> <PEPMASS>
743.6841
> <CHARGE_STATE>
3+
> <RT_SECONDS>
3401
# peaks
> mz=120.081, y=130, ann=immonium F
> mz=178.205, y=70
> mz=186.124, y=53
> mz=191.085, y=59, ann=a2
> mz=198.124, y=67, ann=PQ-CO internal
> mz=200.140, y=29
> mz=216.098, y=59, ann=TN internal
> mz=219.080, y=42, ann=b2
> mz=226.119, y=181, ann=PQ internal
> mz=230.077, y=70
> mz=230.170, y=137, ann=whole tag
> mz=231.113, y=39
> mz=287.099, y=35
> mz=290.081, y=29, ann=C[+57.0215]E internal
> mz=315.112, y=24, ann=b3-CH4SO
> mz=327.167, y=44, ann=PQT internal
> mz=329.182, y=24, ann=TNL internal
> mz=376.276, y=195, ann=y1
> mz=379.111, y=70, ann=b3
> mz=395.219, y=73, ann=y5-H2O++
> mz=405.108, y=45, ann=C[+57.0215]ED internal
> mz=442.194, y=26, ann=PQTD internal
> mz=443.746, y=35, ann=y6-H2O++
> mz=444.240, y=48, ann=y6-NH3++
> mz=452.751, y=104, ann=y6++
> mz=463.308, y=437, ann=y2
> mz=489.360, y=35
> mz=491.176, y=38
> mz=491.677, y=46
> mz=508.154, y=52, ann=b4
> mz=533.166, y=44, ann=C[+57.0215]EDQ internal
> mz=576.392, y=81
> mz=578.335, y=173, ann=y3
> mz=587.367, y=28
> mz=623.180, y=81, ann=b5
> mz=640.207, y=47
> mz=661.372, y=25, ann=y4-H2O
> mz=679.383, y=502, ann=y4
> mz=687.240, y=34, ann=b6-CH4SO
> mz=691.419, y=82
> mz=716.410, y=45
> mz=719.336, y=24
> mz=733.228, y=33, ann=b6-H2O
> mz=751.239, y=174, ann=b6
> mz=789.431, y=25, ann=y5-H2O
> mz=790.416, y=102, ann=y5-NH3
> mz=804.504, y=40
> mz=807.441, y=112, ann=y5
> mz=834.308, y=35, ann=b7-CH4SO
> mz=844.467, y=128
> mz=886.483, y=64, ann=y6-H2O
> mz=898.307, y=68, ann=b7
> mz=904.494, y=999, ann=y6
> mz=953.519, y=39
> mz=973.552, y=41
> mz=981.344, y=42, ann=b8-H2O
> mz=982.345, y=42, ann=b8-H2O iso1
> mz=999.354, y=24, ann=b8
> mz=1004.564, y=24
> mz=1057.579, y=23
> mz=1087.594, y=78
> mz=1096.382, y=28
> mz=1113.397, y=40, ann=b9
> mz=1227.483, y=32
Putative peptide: M[+15.9949]AC[+57.0215]EDQFTNLVPQTDSK[+229.1629]
Confidence in the match: firm
PTMs: oxidation on M1, carbamidomethylation on C3 and a TMT 6/10/11-plex tag on K17
Molecular formula: C90[13C]4H150N23[15N]O34S2
Calculated monoisotopic mass: 2228.0292 Da
Precursor mass error: +0.6 ppm
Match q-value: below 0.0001
From protein: Aldehyde oxidase 3 (Aox3, G3X982)
Location: 1309-1325
Organism: Mus musculus
Observed mass: 2228.030 Da
Residues whose order the peaks leave open: M1-A2, L10-V11

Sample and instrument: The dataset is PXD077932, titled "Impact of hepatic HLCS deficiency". Organism(s): Mus musculus. Sample conditions: run type: fraction series; material: liver; genotype: Hlcs floxed; time: 24 h fasted; tmt mix: eGFP-injected control and iCre-injected Hlcs liver knockout; fraction: 23. Peptides were generated by digestion with trypsin. The instrument was Orbitrap Fusion Lumos, and the fragmentation method was HCD.